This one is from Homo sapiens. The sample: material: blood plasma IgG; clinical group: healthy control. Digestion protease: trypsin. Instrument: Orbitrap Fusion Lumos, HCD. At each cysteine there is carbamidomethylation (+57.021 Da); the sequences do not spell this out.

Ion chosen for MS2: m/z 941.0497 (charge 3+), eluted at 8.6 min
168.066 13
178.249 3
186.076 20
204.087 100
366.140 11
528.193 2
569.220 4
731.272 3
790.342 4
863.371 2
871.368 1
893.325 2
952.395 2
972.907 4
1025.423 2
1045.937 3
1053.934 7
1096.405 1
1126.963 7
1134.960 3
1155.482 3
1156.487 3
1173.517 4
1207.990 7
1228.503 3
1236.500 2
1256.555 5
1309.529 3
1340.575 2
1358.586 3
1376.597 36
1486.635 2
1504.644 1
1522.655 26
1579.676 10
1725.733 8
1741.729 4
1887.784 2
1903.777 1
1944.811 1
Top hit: unknown
Neutral mass: 2820.127 Da